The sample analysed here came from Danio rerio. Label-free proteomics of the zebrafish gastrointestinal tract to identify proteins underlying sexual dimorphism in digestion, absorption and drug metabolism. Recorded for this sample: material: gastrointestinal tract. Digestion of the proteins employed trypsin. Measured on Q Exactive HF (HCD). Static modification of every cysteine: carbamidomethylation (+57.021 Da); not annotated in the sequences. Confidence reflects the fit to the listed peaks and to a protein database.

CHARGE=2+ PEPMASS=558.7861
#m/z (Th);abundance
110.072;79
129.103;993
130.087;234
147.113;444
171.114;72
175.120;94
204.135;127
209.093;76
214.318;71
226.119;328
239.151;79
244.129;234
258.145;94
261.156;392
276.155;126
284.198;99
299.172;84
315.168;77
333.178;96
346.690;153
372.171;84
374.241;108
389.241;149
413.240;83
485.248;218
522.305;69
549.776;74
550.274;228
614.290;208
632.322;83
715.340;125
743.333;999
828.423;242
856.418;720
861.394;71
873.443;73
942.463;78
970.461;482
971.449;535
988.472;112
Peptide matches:
1) VRNDEELNK	0.99
PTMs: none | Molecular formula: C45H77N15O18 | Monoisotopic mass: 1115.5571 Da | Error: +0.5 ppm | Explained intensity: 69% | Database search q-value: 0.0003 | Peptide ends: one end was not made by the enzyme | Stretches of unproven order: V1-R2, N3-D4
Assignments:
129.103: y1-H2O
130.087: y1-NH3
147.113: y1
239.151: b2-NH3
244.129: y2-NH3
261.156: y2
372.171: b6^2
374.241: y3
485.248: b4
550.274: prec-NH3^2
614.290: b5
632.322: y5
715.340: a6
743.333: b6
828.423: a7
856.418: b7
861.394: y7
942.463: a8
970.461: b8